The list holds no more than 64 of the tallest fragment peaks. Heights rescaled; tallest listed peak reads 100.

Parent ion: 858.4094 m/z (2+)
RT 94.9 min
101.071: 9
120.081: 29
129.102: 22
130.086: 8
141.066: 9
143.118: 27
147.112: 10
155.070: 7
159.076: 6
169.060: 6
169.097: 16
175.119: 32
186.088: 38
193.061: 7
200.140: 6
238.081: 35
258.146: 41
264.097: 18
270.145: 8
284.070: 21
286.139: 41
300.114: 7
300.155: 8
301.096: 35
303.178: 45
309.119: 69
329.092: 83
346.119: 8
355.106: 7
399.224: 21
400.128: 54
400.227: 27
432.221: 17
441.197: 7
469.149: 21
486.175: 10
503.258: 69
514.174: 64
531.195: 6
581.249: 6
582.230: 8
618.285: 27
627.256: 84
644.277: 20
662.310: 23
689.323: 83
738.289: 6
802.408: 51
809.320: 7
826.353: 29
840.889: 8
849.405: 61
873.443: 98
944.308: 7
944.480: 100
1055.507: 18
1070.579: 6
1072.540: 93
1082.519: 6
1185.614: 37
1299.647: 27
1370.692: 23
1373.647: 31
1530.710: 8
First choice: no reliable match
Precursor neutral mass: 1714.804 Da

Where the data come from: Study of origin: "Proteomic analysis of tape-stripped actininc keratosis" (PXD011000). Derived from Homo sapiens. Recorded for this sample: material: skin stratum corneum (tape strip); clinical group: normal skin. Protein digestion was performed with trypsin. Instrument and fragmentation method: Q Exactive, HCD.